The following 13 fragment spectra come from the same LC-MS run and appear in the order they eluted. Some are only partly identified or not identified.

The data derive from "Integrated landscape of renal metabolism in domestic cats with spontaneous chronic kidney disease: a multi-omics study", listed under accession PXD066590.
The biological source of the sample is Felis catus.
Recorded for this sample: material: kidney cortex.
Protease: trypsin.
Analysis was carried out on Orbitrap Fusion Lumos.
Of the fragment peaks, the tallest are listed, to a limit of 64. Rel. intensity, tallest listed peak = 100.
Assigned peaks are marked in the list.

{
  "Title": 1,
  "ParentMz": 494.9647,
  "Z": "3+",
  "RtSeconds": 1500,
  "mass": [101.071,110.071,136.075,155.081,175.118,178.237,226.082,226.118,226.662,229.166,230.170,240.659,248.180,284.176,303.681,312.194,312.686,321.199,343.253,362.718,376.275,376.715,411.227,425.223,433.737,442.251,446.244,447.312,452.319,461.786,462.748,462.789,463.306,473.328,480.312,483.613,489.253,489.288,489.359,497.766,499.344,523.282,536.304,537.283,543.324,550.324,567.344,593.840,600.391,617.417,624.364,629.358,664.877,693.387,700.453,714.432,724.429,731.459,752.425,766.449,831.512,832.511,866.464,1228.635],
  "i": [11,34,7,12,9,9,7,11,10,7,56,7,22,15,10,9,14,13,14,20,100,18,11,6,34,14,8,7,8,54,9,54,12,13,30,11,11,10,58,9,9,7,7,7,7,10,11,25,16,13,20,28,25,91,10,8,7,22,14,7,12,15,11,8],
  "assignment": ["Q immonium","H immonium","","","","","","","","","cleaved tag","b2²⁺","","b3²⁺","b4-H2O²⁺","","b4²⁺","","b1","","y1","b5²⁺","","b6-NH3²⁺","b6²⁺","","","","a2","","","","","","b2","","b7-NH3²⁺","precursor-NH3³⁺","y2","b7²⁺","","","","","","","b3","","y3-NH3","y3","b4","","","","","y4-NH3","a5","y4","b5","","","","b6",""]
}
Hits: {"[TMT6plex]-LHSGQNQLK[TMT6plex]": "99%"}
Modifications: a TMT 6/10/11-plex tag on the N-terminus and a TMT 6/10/11-plex tag on K9
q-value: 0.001
Protein: Delta-1-pyrroline-5-carboxylate synthase (ALDH18A1, A0ABI7WVH9)
Observed mass: 1481.872 Da
Order taken from the database: none

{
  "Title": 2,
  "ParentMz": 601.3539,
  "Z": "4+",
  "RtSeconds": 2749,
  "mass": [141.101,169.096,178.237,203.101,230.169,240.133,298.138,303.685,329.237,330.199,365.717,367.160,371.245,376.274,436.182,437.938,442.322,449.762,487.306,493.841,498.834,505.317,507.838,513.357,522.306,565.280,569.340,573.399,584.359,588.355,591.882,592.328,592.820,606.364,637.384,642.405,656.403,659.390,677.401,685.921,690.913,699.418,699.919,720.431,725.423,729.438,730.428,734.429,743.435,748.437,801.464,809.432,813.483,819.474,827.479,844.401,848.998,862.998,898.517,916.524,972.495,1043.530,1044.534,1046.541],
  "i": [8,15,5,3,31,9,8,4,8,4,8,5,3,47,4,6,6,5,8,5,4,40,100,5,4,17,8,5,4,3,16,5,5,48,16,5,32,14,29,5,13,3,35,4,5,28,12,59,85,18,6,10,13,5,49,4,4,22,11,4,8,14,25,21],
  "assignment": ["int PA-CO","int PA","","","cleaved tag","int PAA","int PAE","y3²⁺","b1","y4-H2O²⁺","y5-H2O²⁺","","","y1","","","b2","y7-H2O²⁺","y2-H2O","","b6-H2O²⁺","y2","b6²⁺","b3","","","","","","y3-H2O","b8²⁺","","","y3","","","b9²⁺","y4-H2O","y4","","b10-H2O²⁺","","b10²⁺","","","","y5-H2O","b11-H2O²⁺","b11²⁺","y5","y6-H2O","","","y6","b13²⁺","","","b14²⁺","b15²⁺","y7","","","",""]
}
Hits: {"[TMT6plex]-VLASGK[TMT6plex]PAESSPAAATEK[TMT6plex] selected as M+1": "99%"}
Modifications: a TMT 6/10/11-plex tag on the N-terminus, a TMT 6/10/11-plex tag on K6 and a TMT 6/10/11-plex tag on K18
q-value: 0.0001
Observed mass: 2401.386 Da (M+1 peak)
Order taken from the database: S4-K6, P7-A8

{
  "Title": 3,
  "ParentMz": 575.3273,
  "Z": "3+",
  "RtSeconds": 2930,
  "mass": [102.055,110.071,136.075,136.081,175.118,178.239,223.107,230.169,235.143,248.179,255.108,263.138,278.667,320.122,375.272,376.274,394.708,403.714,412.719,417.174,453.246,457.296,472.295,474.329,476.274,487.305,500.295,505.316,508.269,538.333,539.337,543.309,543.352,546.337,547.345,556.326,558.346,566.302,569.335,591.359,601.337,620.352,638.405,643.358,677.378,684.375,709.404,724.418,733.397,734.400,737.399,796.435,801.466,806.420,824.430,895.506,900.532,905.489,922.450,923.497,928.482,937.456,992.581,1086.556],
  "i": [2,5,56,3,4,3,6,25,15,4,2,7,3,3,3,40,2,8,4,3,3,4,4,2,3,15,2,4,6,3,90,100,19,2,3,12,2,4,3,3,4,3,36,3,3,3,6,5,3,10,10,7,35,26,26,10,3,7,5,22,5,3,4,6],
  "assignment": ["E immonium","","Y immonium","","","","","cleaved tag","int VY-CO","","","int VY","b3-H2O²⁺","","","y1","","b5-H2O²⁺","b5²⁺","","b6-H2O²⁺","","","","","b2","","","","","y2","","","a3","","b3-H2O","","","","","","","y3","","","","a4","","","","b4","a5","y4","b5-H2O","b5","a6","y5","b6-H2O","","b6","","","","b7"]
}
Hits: {"K[TMT6plex]ESYSVYVYK[TMT6plex]": "90%", "[TMT6plex]-KESYSVYVYK[TMT6plex]": "5%"}
The doubt is over which residue is modified.
Modifications: a TMT 6/10/11-plex tag on K1 and a TMT 6/10/11-plex tag on K10
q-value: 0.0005
Observed mass: 1722.960 Da
Order taken from the database: K1-E2, S3-Y4

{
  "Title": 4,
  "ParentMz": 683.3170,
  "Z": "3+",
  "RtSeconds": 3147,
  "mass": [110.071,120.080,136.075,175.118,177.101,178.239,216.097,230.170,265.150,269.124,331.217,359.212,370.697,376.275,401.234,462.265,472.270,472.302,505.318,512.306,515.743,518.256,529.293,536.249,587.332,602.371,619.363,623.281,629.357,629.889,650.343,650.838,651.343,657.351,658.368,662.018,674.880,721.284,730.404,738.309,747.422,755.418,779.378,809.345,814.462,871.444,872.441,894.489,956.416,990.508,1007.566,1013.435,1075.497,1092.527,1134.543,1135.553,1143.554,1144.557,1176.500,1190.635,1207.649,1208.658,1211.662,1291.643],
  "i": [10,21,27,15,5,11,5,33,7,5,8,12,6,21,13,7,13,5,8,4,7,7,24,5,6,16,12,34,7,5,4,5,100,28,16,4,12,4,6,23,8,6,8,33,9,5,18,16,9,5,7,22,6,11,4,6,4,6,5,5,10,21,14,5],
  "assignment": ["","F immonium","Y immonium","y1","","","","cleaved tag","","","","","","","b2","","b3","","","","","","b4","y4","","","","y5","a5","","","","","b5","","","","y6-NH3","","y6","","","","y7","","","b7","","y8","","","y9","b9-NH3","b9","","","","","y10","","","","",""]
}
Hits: {"[TMT6plex]-GNAGQTNYGFAN[Deamidated]STMER": "99%"}
Modifications: a TMT 6/10/11-plex tag on the N-terminus and deamidation on N12
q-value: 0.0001
Protein: Fatty acid synthase (FASN, A0ABI7YDG3)
Observed mass: 2046.929 Da
Order taken from the database: G1-N2, T6-N7, T14-E16

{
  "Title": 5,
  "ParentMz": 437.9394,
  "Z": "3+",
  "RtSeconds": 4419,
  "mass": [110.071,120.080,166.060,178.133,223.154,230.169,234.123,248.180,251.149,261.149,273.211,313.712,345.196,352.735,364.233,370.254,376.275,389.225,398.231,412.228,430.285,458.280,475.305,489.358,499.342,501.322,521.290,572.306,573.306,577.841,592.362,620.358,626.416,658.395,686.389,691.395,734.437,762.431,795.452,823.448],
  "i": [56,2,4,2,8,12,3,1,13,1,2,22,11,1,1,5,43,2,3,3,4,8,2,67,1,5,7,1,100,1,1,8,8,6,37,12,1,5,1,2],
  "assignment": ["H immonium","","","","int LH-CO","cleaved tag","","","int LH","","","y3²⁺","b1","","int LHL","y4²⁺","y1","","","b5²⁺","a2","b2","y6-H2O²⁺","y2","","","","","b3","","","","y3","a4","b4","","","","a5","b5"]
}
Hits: {"[TMT6plex]-DIDLHLK[TMT6plex]": "99%"}
Modifications: a TMT 6/10/11-plex tag on the N-terminus and a TMT 6/10/11-plex tag on K7
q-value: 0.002
Protein: AHNAK nucleoprotein (AHNAK, A0ABI8ARF9)
Observed mass: 1310.796 Da
Order taken from the database: none

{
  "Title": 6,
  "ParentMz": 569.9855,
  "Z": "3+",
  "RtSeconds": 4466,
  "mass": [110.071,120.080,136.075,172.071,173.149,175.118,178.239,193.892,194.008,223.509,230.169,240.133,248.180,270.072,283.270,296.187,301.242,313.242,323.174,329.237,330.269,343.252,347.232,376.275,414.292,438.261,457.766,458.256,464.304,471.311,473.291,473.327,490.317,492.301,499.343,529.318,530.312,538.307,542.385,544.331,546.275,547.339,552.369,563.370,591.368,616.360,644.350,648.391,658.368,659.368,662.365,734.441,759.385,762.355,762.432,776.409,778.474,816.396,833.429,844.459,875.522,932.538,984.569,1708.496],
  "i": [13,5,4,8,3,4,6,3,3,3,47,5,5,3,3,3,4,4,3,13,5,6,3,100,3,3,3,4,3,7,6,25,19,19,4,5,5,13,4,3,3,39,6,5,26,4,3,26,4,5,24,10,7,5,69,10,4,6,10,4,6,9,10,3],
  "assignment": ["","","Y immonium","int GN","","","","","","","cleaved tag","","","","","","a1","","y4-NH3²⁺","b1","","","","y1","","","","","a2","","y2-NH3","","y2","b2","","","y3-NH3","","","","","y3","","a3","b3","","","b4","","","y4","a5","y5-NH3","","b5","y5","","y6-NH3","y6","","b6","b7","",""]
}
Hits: {"[TMT6plex]-VYVGNLGNN[Deamidated]GNK[TMT6plex]": "99%"}
Modifications: a TMT 6/10/11-plex tag on the N-terminus, deamidation on N9 and a TMT 6/10/11-plex tag on K12
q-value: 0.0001
Protein: RRM domain-containing protein (SRSF3, A0ABI7WTN3)
Observed mass: 1706.935 Da
Order taken from the database: none

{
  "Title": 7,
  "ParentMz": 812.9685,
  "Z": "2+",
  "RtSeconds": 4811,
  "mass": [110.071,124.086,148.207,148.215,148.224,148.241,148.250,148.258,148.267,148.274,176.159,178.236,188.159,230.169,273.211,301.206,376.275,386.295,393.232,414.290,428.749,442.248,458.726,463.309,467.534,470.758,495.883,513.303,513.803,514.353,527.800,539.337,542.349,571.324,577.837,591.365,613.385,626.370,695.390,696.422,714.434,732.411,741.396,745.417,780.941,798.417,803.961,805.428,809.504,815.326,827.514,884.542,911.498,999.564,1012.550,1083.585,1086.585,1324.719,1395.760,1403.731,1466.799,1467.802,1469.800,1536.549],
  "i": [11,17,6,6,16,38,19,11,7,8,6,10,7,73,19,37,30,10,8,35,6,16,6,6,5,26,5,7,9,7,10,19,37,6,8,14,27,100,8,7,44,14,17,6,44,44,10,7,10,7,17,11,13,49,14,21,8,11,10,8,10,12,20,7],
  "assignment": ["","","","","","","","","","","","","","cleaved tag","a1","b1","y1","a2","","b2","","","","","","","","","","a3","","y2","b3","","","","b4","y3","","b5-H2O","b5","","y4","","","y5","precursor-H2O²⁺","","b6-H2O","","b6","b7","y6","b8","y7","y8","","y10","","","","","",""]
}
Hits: {"[TMT6plex]-ALQATIGN[Deamidated]SYK[TMT6plex]": "99%"}
Modifications: a TMT 6/10/11-plex tag on the N-terminus, deamidation on N8 and a TMT 6/10/11-plex tag on K11
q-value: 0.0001
Protein: Lysosome-associated membrane glycoprotein 1 (LAMP1, A0ABI8A9Y9)
Observed mass: 1623.922 Da
Order taken from the database: none

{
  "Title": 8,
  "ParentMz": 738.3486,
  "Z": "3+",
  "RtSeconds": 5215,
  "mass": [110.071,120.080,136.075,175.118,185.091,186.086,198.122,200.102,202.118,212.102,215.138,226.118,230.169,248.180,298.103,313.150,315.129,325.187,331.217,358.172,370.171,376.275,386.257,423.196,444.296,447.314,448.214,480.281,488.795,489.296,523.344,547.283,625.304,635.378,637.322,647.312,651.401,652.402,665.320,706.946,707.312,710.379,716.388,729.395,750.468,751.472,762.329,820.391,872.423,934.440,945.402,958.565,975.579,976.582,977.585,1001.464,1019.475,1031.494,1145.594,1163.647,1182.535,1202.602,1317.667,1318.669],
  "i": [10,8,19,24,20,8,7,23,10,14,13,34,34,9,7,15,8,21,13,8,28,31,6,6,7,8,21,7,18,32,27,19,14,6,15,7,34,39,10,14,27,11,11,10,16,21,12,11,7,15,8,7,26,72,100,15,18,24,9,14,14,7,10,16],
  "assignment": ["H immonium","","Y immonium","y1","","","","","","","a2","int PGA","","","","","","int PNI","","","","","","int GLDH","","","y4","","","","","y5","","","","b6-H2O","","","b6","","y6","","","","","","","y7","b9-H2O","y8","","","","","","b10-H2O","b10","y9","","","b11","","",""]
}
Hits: {"ELGLDHPGAEYPNIC[Carbamidomethyl]VGTDR": "90%"}
Modifications: carbamidomethylation on C15
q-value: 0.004
Protein: Uridine phosphorylase 1 (UPP1, A0ABI7XSI2)
Observed mass: 2212.024 Da
Order taken from the database: E1-H6, P7-E10, G17-D19

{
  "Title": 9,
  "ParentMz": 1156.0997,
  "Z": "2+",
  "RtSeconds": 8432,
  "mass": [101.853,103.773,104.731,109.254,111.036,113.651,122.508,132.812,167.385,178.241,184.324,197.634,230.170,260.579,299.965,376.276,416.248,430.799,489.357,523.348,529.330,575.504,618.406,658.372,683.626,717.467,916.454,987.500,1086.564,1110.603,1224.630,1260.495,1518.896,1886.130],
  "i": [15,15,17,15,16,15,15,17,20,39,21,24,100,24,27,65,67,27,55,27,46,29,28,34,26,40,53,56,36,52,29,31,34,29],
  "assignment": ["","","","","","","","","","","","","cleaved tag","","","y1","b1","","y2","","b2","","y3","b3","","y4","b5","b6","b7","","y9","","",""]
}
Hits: {"[TMT6plex]-WIEEEAVN[Deamidated]GGYDVEIK[TMT6plex] selected as M+1": "90%"}
Modifications: a TMT 6/10/11-plex tag on the N-terminus, deamidation on N8 and a TMT 6/10/11-plex tag on K16
Protein: Dimethylglycine dehydrogenase (DMGDH, A0ABI7YBQ1)
Observed mass: 2310.185 Da (M+1 peak)
Order taken from the database: N8-D12

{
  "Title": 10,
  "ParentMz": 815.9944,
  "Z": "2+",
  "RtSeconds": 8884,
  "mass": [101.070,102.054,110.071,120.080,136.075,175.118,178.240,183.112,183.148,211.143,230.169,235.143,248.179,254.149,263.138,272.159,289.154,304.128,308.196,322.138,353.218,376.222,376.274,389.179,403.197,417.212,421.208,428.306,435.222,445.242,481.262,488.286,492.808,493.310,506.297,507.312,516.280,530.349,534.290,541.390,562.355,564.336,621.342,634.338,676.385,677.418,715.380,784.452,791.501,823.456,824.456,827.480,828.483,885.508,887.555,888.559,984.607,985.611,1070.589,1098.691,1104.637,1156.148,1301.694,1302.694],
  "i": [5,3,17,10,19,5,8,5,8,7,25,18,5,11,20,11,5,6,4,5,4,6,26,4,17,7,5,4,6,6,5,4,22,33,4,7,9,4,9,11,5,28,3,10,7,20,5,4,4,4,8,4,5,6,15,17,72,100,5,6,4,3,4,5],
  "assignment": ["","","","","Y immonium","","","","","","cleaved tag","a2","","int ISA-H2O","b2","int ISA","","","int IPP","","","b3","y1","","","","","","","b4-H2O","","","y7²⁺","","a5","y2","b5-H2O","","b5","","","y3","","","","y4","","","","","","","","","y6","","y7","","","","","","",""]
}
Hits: {"YVISAIPPILGMK[TMT6plex]": "99%"}
Modifications: a TMT 6/10/11-plex tag on K13
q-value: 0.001
Protein: Amine oxidase (MAOB, A0ABI7VS46)
Observed mass: 1629.974 Da
Order taken from the database: Y1-V2, S4-A5, P8-I9

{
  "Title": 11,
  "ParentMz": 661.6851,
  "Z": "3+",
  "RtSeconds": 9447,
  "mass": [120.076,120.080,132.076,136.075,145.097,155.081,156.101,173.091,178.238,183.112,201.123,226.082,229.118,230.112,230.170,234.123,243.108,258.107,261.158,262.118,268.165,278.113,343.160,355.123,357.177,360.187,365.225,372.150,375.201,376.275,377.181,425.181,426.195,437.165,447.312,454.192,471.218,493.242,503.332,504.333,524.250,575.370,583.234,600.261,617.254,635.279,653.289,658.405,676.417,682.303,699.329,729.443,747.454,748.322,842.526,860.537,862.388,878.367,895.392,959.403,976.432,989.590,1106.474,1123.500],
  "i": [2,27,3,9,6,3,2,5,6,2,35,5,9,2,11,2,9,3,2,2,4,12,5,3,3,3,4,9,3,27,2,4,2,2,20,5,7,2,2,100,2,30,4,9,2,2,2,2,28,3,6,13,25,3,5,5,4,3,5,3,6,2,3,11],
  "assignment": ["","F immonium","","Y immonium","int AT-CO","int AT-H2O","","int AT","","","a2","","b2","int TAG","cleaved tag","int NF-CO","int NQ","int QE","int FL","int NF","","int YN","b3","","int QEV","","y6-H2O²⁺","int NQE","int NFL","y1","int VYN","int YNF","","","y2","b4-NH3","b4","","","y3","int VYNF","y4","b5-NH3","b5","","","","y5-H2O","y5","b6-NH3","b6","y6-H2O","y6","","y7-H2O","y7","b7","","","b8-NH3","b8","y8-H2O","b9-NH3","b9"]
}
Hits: {"DINQEVYNFLATAGAK[TMT6plex]": "99%"}
Modifications: a TMT 6/10/11-plex tag on K16
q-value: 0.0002
Protein: Aconitate hydratase, mitochondrial (ACO2, A0ABI8ADN6)
Observed mass: 1982.033 Da
Order taken from the database: D1-I2

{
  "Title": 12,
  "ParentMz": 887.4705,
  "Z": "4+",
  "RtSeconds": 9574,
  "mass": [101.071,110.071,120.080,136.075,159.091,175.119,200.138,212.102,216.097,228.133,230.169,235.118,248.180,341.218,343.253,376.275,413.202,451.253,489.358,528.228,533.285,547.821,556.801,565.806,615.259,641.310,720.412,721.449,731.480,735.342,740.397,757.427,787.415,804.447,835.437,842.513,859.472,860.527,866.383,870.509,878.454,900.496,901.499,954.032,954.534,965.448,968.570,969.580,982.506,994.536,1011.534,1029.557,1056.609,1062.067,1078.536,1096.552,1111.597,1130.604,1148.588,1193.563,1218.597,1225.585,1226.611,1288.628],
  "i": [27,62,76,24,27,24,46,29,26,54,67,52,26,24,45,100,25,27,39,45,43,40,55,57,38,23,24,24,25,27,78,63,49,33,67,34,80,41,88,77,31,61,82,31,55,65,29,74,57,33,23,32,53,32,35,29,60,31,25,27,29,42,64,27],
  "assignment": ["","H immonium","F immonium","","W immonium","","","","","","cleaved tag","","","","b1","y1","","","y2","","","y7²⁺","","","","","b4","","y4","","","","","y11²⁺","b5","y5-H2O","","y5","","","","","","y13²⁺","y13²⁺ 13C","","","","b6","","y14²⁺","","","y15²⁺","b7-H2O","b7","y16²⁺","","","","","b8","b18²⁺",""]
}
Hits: {"[TMT6plex]-ITFEDFNEVVTDWILERDPHEEILK[TMT6plex] selected as M+1": "99%"}
Modifications: a TMT 6/10/11-plex tag on the N-terminus and a TMT 6/10/11-plex tag on K25
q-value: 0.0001
Protein: EF-hand domain-containing protein (CETN3, A0ABI7XUU5)
Observed mass: 3545.853 Da (M+1 peak)
Order taken from the database: T2-E4, W13-I14, L15-D18, P19-H20, E22-I23

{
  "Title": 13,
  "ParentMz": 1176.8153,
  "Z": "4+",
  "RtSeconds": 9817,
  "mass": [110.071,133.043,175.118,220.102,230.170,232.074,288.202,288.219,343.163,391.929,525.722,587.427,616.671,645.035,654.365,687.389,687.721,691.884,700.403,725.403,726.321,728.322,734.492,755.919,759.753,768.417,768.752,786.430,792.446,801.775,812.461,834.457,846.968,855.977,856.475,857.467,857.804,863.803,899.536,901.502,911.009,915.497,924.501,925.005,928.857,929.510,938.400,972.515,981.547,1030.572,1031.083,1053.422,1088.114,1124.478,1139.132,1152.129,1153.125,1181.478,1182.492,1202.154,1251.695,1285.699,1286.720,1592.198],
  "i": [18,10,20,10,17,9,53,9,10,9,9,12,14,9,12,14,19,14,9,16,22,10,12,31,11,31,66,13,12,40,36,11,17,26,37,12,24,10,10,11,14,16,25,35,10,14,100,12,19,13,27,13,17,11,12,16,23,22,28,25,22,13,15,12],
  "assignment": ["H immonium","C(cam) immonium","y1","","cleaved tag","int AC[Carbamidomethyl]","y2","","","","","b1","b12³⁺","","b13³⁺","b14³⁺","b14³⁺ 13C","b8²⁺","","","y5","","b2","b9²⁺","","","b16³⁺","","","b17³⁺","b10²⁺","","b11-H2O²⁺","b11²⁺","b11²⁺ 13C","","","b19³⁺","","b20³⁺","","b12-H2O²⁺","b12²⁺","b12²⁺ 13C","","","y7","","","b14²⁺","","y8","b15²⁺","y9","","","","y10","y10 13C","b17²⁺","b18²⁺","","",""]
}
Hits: {"[TMT6plex]-K[TMT6plex]FPSSTFEQISHLVN[Deamidated]EVVSLTEAC[Carbamidomethyl]C[Carbamidomethyl]AEGADPDC[Carbamidomethyl]YDLR": "40%", "[TMT6plex]-K[TMT6plex]FPSSTFEQISHLVNEVVSLTEAC[Carbamidomethyl]C[Carbamidomethyl]AEGADPDC[Carbamidomethyl]YDLR selected as M+1": "30%"}
Either deamidation, or the instrument picked a heavier isotope.
Observed mass: 4703.232 Da